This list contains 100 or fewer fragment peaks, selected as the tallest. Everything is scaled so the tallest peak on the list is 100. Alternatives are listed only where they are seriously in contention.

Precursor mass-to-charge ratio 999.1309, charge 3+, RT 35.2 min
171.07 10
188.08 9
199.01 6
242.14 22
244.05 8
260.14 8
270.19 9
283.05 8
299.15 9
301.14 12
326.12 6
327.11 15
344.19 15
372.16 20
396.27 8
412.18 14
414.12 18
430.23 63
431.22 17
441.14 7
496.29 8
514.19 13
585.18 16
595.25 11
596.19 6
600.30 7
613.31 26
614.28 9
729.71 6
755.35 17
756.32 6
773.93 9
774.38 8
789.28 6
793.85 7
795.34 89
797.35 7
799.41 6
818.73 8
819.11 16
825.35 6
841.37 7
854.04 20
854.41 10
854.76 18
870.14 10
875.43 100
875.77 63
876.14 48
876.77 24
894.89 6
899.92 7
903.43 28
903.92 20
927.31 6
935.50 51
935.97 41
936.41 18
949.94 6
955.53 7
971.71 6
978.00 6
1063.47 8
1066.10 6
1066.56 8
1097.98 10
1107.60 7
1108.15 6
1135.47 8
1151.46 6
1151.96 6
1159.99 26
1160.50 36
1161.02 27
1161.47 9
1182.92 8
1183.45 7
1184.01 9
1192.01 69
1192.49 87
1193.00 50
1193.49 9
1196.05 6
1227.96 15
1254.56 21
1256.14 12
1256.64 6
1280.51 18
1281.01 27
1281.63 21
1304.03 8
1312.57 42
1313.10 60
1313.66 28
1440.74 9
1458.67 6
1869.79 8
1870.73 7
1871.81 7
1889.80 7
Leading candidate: GDAGAP[+15.9949]GAP[+15.9949]GSQGAP[+15.9949]GLQGM[+15.9949]P[+15.9949]GERGAAGLP[+15.9949]GP[+15.9949]K (likely)
Matched peaks: 242.14 y2-H2O; 244.05 b3; 260.14 y2; 283.05 b4-H2O; 299.15 y3-H2O; 301.14 b4; 344.19 a5; 372.16 b5; 412.18 y4-H2O; 430.23 y4; 431.22 y4+i; 514.19 a7; 585.18 a8; 595.25 b8-H2O; 600.30 y6; 613.31 b8; 614.28 b8+i; 755.35 a10; 793.85 y16(2+); 795.34 y25(3+); 799.41 y9; 819.11 y26(3+); 841.37 y17-H2O(2+); 875.43 y28(3+); 935.50 y19(2+); 955.53 y10; 1063.47 y22(2+); 1066.56 y11-H2O; 1097.98 y23-H2O(2+); 1135.47 y24(2+); 1192.49 y25(2+); 1227.96 y26(2+); 1254.56 y13; 1256.14 y27(2+); 1313.10 y28(2+); 1440.74 y15-H2O; 1458.67 y15; 1869.79 y19; 1870.73 y19+i

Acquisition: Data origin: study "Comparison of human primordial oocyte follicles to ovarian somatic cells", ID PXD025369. The sample material stems from Homo sapiens. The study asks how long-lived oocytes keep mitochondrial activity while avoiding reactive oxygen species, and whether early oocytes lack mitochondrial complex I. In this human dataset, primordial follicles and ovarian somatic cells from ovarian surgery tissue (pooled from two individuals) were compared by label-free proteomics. Recorded for this sample: clinical group: ovarian surgery patients. The protease used was trypsin. The spectra come from Orbitrap Eclipse, and fragmentation was by HCD. Fragment tolerance: 0.5 m/z.